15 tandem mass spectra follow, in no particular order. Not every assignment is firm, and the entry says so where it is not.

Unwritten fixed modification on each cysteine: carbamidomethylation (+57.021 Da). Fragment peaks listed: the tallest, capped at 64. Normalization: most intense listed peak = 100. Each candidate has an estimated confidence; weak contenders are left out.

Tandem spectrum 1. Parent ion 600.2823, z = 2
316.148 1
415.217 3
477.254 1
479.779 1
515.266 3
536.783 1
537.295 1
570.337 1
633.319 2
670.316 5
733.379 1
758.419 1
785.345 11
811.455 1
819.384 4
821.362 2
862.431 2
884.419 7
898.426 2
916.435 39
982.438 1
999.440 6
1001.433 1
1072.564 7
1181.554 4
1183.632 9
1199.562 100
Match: K[Lactyl]DVDGAYMTK
Est. probability: 90%
Theoretical neutral mass: 1198.5540 Da
Fragment assignments: y(6) (670.32); y(7) +D (785.35); y(8) +V (884.42); y(9) +D (999.44); b(2) +K[Lactyl]D (316.15); b(3) +V (415.22); b(7) (821.36)

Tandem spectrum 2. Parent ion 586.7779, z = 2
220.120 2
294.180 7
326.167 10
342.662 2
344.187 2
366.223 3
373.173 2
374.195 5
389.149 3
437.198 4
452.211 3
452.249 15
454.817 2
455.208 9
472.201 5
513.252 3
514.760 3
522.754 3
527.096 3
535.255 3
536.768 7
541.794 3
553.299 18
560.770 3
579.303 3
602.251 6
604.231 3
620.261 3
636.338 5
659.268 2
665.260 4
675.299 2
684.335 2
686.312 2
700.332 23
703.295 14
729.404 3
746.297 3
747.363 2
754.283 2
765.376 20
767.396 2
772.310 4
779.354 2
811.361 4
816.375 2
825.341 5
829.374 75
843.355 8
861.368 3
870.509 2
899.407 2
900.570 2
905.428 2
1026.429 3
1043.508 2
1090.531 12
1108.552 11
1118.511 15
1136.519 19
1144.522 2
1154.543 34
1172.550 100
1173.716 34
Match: EK[hydroxyisobutyryl]EM[Oxidation]TSAFK
Est. probability: 90%
Theoretical neutral mass: 1171.5431 Da
Fragment assignments: y(2) +FK (294.18); y(4) +SA (452.25); y(5) +T (553.30); y(6) +M[Oxidation] (700.33); y(7) +E (829.37); y(8) +K[hydroxyisobutyryl] (1043.51); b(2) +EK[hydroxyisobutyryl] (344.19); b(4) +EM[Oxidation] (620.26); b(8) (1026.43); y(6)-CH4SO (636.34); y(7)-CH4SO (765.38); y(7)-H2O (811.36); y(8)-H2O++ (513.25); b(2)-H2O (326.17); b(3)-H2O (455.21); b(4)-H2O (602.25); b(5)-H2O (703.30); b(7)-H2O (861.37); prec (1172.55)

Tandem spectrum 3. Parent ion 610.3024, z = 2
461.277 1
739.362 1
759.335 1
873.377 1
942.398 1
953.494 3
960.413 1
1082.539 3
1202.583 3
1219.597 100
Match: HEK[hydroxyisobutyryl]YDNSLK
Est. probability: 40%
Fragment assignments: y(4) (461.28); y(6) +YD (739.36); y(7) +K[hydroxyisobutyryl] (953.49); y(8) +E (1082.54); b(5) (759.34); b(6) +N (873.38); b(7) +S (960.41); b(7)-H2O (942.40); prec (1219.60)

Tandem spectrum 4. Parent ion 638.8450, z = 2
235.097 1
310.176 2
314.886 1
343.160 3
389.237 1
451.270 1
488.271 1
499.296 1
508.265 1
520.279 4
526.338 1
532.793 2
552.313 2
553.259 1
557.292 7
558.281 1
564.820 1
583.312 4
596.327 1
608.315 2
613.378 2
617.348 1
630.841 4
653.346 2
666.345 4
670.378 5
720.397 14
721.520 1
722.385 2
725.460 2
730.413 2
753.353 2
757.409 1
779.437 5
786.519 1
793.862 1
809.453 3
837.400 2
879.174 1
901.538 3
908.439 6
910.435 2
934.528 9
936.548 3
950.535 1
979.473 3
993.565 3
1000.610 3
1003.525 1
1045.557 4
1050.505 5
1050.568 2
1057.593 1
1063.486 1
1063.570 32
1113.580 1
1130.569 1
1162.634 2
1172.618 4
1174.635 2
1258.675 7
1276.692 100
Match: NVEK[hydroxyisobutyryl]ISMLEK
Est. probability: 90%
Theoretical neutral mass: 1275.6744 Da
Fragment assignments: y(3) +LEK (389.24); y(4) +M (520.28); y(6) +IS (720.40); y(7) +K[hydroxyisobutyryl] (934.53); y(8) +E (1063.57); y(9) +V (1162.63); b(3) +NVE (343.16); b(4) +K[hydroxyisobutyryl] (557.29); b(5) +I (670.38); b(6) +S (757.41); b(9) +MLE (1130.57); y(8)-H2O (1045.56); b(5)-NH3 (653.35)

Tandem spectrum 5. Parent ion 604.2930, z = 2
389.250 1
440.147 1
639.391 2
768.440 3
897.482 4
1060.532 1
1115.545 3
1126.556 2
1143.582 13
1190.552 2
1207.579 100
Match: M[Oxidation]YEEHLK[hydroxyisobutyryl]R
Est. probability: 40%
Fragment assignments: y(2) +K[hydroxyisobutyryl]R (389.25); y(4) +HL (639.39); y(5) +E (768.44); y(6) +E (897.48); y(7) +Y (1060.53); b(3) +M[Oxidation]YE (440.15); prec (1207.58)

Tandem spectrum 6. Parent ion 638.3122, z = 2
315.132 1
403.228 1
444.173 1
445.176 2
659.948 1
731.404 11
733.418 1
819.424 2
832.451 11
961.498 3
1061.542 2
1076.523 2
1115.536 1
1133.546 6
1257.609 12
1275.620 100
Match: AAGDETGAK[Lactyl]VER
Est. probability: 90%
Theoretical neutral mass: 1274.6103 Da
Fragment assignments: y(3) +VER (403.23); y(6) +GAK[Lactyl] (731.40); y(7) +T (832.45); y(8) +E (961.50); y(9) +D (1076.52); y(10) +G (1133.55); b(4) (315.13); b(5) +E (444.17); y(10)-H2O (1115.54); prec (1275.62)

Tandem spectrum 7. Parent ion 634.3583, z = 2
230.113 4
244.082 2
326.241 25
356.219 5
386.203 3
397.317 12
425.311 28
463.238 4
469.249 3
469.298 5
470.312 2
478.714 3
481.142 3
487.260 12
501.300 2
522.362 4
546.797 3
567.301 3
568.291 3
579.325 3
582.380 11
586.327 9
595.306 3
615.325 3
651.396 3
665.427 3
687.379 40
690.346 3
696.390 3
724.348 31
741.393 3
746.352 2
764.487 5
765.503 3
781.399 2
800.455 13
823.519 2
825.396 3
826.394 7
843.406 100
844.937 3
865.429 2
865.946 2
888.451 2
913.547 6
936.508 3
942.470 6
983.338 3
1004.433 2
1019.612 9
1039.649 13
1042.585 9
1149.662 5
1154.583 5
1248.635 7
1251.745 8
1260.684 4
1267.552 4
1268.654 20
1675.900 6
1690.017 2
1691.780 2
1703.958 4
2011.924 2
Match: VLLVPGPEK[hydroxyisobutyryl]ET
Est. probability: 90%
Theoretical neutral mass: 1266.7071 Da
Fragment assignments: y(3) +K[hydroxyisobutyryl]ET (463.24); y(6) +GPE (746.35); y(7) +P (843.41); y(8) +V (942.47); b(3) +VLL (326.24); b(4) +V (425.31); b(5) +P (522.36); b(9) (1019.61); y(7)-H2O (825.40); b(9)-H2O++ (501.30); a(4) (397.32); int(PGPEK[hydroxyisobutyryl]) (595.31); int(PGPEK[hydroxyisobutyryl]E) (724.35)

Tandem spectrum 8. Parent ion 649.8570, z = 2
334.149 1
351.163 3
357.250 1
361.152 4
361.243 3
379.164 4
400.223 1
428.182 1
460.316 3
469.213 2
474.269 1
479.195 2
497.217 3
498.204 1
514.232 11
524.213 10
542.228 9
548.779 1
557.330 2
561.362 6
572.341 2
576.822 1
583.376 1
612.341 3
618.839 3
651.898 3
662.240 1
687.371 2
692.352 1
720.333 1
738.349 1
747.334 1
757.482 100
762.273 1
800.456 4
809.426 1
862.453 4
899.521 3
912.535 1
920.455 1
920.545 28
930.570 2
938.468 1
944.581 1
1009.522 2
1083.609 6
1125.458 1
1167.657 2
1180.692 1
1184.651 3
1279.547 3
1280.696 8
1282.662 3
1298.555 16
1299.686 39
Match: GGTYYPVTVK[hydroxyisobutyryl]K
Est. probability: 90%
Theoretical neutral mass: 1297.6918 Da
Fragment assignments: y(2) +K[hydroxyisobutyryl]K (361.24); y(3) +V (460.32); y(4) +T (561.36); y(6) +PV (757.48); y(7) +Y (920.55); y(8) +Y (1083.61); y(9) +T (1184.65); b(4) (379.16); b(5) +Y (542.23); b(7) +PV (738.35); b(9) +TV (938.47); y(10)-H2O++ (612.34); b(4)-H2O (361.15); b(5)-H2O (524.21); b(7)-H2O (720.33); b(9)-H2O (920.46); a(5) (514.23); int(TYY) (428.18)

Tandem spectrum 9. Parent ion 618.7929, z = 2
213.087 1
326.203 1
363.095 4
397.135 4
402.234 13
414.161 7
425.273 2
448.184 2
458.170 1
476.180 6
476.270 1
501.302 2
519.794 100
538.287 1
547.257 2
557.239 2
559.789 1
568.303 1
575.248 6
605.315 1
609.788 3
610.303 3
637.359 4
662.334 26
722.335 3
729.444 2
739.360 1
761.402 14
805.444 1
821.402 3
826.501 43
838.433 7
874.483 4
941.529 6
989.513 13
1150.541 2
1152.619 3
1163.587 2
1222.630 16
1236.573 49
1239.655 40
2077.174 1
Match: SCDLVGEK[hydroxyisobutyryl]DK
Est. probability: 85%
Close rivals: SCDLVGEKDK[hydroxyisobutyryl], probability 5%
The fragments leave the site open.
Theoretical neutral mass: 1235.5704 Da
Fragment assignments, assuming the first: y(3) +K[hydroxyisobutyryl]DK (476.27); y(4) +E (605.32); y(5) +G (662.33); y(6) +V (761.40); y(7) +L (874.48); y(8) +D (989.51); b(3) +SCD (363.10); b(4) +L (476.18); b(5) +V (575.25); b(4)-H2O (458.17); b(5)-H2O (557.24); a(4) (448.18); a(5) (547.26); prec-H2O++ (609.79); prec (1236.57)

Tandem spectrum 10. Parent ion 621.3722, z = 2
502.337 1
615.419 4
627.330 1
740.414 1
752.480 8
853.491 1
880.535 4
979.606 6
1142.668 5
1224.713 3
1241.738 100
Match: VYVQHLLK[hydroxyisobutyryl]R
Est. probability: 90%
Theoretical neutral mass: 1240.7292 Da
Fragment assignments: y(3) +LK[hydroxyisobutyryl]R (502.34); y(4) +L (615.42); y(5) +H (752.48); y(6) +Q (880.54); y(7) +V (979.61); y(8) +Y (1142.67); b(5) (627.33); b(6) +L (740.41); b(7) +L (853.49); prec (1241.74)

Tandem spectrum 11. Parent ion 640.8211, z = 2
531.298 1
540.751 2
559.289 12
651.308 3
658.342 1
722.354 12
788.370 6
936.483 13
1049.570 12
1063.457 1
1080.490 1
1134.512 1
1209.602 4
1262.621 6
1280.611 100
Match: ACIK[hydroxyisobutyryl]YPEWK
Est. probability: 90%
Theoretical neutral mass: 1279.6271 Da
Fragment assignments: y(6) (936.48); y(7) +I (1049.57); y(8) +C (1209.60); b(4) (559.29); b(5) +Y (722.35); b(8) +PEW (1134.51); a(4) (531.30)

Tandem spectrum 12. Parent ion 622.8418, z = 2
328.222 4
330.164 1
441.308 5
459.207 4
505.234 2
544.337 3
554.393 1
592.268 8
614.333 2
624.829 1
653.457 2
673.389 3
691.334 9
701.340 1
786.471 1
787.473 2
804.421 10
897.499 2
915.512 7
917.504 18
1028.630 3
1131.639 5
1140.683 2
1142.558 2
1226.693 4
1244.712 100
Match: DK[hydroxyisobutyryl]ELEGLQVK
Est. probability: 40%
Fragment assignments: y(5) (544.34); y(6) +E (673.39); y(7) +L (786.47); y(8) +E (915.51); b(2) +DK[hydroxyisobutyryl] (330.16); b(3) +E (459.21); b(5) +LE (701.34); y(8)-H2O (897.50); prec-NH3++ (614.33)

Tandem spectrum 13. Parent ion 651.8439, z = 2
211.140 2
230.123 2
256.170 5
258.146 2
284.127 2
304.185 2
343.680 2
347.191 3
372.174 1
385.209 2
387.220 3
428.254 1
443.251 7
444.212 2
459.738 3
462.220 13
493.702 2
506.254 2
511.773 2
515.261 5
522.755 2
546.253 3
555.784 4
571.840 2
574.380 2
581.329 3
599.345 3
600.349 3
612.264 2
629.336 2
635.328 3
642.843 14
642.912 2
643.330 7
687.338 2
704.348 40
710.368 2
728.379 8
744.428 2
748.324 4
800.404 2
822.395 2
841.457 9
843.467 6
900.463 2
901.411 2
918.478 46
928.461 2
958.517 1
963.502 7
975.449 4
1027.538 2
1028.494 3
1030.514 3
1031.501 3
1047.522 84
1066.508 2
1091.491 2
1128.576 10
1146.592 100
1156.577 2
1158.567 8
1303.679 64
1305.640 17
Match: GVVEK[hydroxyisobutyryl]ELDAEK
Est. probability: 90%
Theoretical neutral mass: 1301.6715 Da
Fragment assignments: y(3) +AEK (347.19); y(4) +D (462.22); y(6) +EL (704.35); y(7) +K[hydroxyisobutyryl] (918.48); y(7)++ (459.74); y(8) +E (1047.52); y(9) +V (1146.59); b(3) +GVV (256.17); b(4) +E (385.21); b(5) +K[hydroxyisobutyryl] (599.35); b(6) +E (728.38); b(7) +L (841.46); b(9) +DA (1027.54); b(10) +E (1156.58); y(2)-H2O (258.15); y(4)-H2O (444.21); y(7)-H2O (900.46); y(8)-NH3 (1030.51); y(8)-H2O++ (515.26); y(9)-H2O (1128.58); b(5)-H2O (581.33); b(6)-H2O (710.37); prec-H2O++ (642.84); prec-NH3++ (643.33); int(VEK[hydroxyisobutyryl]) (443.25)

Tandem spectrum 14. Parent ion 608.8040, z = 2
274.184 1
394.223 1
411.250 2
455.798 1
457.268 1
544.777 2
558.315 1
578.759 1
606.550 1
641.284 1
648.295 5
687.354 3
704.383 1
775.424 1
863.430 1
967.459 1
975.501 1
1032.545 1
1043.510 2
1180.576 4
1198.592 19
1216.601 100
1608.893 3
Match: EGEK[hydroxyisobutyryl]EFHVR
Est. probability: 35%
Fragment assignments: y(2) +VR (274.18); y(3) +H (411.25); y(4) +F (558.32); y(5) +E (687.35); y(3)-NH3 (394.22); b(5)-H2O (641.28); prec (1216.60)

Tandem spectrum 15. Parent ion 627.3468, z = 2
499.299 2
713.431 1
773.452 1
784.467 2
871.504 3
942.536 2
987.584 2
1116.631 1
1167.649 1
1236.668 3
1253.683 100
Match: HEK[hydroxyisobutyryl]VEAVLSR
Est. probability: 40%
Fragment assignments: y(7) (773.45); y(8) +K[hydroxyisobutyryl] (987.58); y(9) +E (1116.63); prec (1253.68)

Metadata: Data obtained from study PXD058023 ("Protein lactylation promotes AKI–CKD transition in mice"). This one is from Mus musculus. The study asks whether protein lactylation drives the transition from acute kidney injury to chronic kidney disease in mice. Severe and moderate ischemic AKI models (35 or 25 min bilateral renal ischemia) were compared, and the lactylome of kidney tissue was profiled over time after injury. Protein cleavage by trypsin. Instrument for these spectra: timsTOF Pro. Fragment peaks have been charge-reduced to 1+ wherever their charge could be determined.